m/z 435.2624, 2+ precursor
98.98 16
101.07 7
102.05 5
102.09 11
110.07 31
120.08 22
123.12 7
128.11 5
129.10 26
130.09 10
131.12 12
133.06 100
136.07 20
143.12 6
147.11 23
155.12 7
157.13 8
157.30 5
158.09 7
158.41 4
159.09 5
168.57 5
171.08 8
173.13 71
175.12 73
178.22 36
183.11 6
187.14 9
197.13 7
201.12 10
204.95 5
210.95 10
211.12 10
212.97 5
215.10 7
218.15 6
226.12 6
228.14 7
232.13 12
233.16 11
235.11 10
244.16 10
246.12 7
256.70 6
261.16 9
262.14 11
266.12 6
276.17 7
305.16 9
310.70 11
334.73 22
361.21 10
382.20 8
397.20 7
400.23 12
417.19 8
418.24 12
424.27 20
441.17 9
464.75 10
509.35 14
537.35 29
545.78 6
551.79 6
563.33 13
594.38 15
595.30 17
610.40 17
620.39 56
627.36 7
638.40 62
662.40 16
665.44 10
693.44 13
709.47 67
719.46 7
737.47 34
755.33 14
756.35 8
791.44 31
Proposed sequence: ARPVITVN (98%)
Mass error: -3.2 ppm; Matched intensity: 35%; Backbone bonds with an ion: 5 of 7; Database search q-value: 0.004; Protein: Integrin alpha-V (ITGAV, P06756); Position in protein: 467-474; Taxon: Homo sapiens; Peptide ends: one end was not made by the enzyme
Peak identities:
* 133.06 = y1
* 232.13 = y2
* 228.14 = b2
* 424.27 = b4
* 537.35 = b5
* 638.40 = b6
* 737.47 = b7
* 215.10 = y2-NH3
* 211.12 = b2-NH3
* 620.39 = b6-H2O
* 310.70 = b6-H2O++
* 719.46 = b7-H2O
* 509.35 = a5
* 610.40 = a6
* 709.47 = a7

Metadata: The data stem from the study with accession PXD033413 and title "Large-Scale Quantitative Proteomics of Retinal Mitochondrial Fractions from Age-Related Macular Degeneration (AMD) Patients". The sample comes from Homo sapiens. Sample conditions: material: retinal pigment epithelium, organelle-enriched fraction; clinical group: no AMD (Minnesota Grading System stage 1). Peptides were generated by digestion with trypsin. Mass spectrometer: Orbitrap Fusion Lumos.